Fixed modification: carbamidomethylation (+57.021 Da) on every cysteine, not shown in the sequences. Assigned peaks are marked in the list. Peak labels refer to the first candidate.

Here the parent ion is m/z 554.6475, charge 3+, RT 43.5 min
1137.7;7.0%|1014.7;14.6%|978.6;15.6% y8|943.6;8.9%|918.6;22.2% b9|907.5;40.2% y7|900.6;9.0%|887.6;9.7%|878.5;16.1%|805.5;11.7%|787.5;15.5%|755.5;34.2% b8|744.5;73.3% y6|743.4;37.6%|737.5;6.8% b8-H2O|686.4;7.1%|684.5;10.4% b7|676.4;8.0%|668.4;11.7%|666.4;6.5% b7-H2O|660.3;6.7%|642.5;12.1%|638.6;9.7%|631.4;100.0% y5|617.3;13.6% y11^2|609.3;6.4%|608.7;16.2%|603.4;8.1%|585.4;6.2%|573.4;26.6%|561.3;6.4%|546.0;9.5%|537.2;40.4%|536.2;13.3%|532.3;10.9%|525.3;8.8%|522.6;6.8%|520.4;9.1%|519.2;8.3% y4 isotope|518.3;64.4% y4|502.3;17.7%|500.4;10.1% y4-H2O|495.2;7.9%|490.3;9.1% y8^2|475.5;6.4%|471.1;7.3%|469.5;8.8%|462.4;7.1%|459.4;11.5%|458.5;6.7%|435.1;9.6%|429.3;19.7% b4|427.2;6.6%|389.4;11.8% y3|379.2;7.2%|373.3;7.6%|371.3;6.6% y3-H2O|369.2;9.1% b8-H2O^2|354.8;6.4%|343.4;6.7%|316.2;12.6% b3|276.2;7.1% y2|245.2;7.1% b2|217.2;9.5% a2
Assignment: MLALPGTAYLIELTR
Match probability: 0.99
Mods: none; Molecular formula: C76H128N18O21S; Calculated mass: 1660.9222 Da; Precursor mass error: -0.9 ppm; Explained intensity: 51%; Bonds covered: 10 of 14; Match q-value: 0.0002; Observed mass: 1660.921 Da

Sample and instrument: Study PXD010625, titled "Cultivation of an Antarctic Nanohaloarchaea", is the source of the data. Experimental condition: run type: fraction series; organism: Candidatus Nanohaloarchaeum antarcticus with Halorubrum lacusprofundi (enrichment co-culture); material: cells (whole cell protein extract); extract: SDS-PAGE gel slice, in-gel trypsin digest; fraction: gel slice 95-175 kDa. The protein sample was treated with trypsin for digestion. Instrument | Orbitrap Fusion Lumos. Expect fragment mass errors of up to 0.5 m/z.